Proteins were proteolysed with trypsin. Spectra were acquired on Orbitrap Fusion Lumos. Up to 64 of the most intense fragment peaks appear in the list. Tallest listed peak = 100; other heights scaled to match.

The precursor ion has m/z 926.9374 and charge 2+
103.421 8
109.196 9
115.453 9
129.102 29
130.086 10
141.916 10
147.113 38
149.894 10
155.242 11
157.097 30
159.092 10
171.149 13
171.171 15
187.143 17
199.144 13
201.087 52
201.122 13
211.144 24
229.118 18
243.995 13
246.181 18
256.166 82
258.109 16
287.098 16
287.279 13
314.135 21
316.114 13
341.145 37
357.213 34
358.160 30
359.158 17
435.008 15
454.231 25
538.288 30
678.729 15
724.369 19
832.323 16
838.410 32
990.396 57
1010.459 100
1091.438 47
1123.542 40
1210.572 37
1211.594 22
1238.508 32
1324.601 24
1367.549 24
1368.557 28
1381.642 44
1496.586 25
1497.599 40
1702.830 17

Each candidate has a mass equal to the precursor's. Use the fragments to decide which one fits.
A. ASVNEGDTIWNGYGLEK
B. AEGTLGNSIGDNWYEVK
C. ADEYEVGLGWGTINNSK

Answer: B, AEGTLGNSIGDNWYEVK. For the b and y ions, the match counts are 1 for A, 12 for B and 2 for C.

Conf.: 0.99
Marked peaks:
ion	m/z
y8	1010.459
b2	201.087
y12	1381.642
y9	1123.542
y1	147.113
b4-H2O	341.145
y10	1210.572
y3-H2O	357.213
y6	838.410
y4	538.288
y1-H2O	129.102
b5-H2O	454.231
y5	724.369
y2	246.181
internal EV	229.118
b4	359.158
b3	258.109
internal GDN	287.098
internal SI	201.122
Imm-W	159.092
y1-NH3	130.086